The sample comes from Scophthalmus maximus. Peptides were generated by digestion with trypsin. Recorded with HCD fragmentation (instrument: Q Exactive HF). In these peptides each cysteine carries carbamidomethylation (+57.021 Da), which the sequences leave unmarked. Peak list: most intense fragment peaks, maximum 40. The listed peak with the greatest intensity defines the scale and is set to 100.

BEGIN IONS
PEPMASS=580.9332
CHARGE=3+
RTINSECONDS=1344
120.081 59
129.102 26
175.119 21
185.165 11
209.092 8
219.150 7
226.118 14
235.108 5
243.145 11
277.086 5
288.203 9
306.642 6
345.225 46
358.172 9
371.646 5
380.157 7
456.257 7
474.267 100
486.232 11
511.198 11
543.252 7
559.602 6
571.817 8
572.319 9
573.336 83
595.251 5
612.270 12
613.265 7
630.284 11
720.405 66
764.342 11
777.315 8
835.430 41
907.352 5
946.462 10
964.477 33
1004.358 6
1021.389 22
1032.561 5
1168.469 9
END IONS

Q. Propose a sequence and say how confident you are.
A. NKDQGSM(+15.99)EDFVEGLR - 99%

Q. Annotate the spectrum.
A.
m/z 120.081: Imm-F
m/z 175.119: y1
m/z 226.118: b2-NH3
m/z 235.108: b4-NH3++
m/z 243.145: b2
m/z 277.086: int(M(+15.99)E)
m/z 288.203: y2
m/z 306.642: b6-H2O++
m/z 345.225: y3
m/z 358.172: b3
m/z 380.157: b7-H2O++
m/z 456.257: y4-H2O
m/z 474.267: y4
m/z 486.232: b4
m/z 511.198: b9++
m/z 543.252: b5
m/z 559.602: p-CH4SO+++
m/z 573.336: y5
m/z 612.270: b6-H2O
m/z 630.284: b6
m/z 720.405: y6
m/z 777.315: b7
m/z 835.430: y7
m/z 946.462: y8-H2O
m/z 964.477: y8
m/z 1004.358: b9-NH3
m/z 1021.389: b9

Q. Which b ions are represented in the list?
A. b2, b3, b4, b5, b6, b7 and b9.

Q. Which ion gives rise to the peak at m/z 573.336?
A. What appears at m/z 573.336 is y5, namely the last 5 residues (VEGLR), charge 1+.